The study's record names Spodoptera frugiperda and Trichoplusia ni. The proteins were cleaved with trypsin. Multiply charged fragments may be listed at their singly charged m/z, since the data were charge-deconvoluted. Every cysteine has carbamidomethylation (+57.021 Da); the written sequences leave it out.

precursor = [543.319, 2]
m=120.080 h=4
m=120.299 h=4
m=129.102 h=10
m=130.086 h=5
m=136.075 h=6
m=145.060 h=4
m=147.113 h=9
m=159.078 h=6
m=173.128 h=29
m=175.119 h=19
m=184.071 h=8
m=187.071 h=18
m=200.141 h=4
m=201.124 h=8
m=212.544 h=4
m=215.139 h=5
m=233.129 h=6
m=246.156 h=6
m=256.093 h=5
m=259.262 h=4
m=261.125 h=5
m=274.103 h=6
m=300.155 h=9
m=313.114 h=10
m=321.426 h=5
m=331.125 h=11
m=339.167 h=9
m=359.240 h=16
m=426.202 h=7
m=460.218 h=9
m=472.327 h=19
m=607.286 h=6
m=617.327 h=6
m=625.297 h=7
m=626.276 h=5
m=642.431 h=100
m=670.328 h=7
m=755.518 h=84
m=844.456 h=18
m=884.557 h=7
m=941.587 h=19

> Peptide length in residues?
11 amino acid residues.

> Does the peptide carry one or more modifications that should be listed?
No.

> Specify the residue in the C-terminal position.
Arginine, R.

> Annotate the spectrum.
- 145.06: b2
- 159.08: int. GE-CO
- 175.12: y1
- 184.07: b3-H2O
- 187.07: int. GE
- 246.16: y2
- 256.09: int. SGE-H2O
- 274.10: int. SGE
- 300.16: int. GEL
- 313.11: b4-H2O
- 331.13: b4
- 359.24: y3
- 426.20: b5-H2O
- 472.33: y4
- 642.43: y6
- 755.52: y7
- 884.56: y8
- 941.59: y9

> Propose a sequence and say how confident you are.
* GSGELVALIAR (0.99)

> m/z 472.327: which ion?
The peak at m/z 472.327 is y4: the last 4 residues (LIAR), charge 1+.

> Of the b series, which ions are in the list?
b2 and b4.

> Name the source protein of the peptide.
Inosine-5'-monophosphate dehydrogenase (LOC113508532, A0A7E5X472, Trichoplusia ni), residues 208 to 218.

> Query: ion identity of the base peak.
Peak m/z 642.431 -> y6: the last 6 residues (VALIAR), charge 1+.